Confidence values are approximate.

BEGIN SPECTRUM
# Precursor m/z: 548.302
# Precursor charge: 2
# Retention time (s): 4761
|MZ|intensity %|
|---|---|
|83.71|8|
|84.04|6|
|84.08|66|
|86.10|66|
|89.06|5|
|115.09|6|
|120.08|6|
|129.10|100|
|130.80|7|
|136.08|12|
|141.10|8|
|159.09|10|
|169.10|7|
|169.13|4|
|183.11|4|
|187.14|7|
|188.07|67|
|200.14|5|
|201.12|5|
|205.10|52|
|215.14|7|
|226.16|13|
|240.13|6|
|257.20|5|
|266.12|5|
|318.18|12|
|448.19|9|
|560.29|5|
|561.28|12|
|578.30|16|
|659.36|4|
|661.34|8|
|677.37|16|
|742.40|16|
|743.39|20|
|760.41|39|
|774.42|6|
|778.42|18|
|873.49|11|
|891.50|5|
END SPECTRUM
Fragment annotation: imm(Q-NH3) = 84.04, imm(L/I) = 86.10, imm(W) = 159.09, internal VT-H2O = 183.11, internal TL-CO = 187.14, internal VT = 201.12, y1 = 205.10, internal TL = 215.14, b2 = 266.12, y2 = 318.18, b4-NH3 = 448.19, b5-H2O = 560.29, b5-NH3 = 561.28, b5 = 578.30, b6-H2O = 659.36, b6 = 677.37, b7-H2O = 760.41, b7 = 778.42, b8-H2O = 873.49, b8 = 891.50
First choice: QHQALVTLW
Conf.: 99%
Close rivals: none found
Chemical formula: C51H78N14O13; Calculated monoisotopic mass: 1094.5873 Da; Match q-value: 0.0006; Protein match: Plectin (PLEC, Q15149); Residues: 1012-1020; Species: Homo sapiens

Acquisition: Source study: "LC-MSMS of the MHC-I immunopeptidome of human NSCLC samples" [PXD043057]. The sample under study is from Homo sapiens. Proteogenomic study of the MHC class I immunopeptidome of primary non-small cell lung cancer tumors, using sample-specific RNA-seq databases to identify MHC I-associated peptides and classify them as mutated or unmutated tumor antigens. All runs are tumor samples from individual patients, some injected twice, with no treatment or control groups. Conditions of this sample: material: lung tumor tissue; clinical group: non-small cell lung carcinoma; extract: MHC class I immunoprecipitation (W6/32), eluted peptides. A protease was not used on the sample before the peptides were measured. The instrument was orbitrap.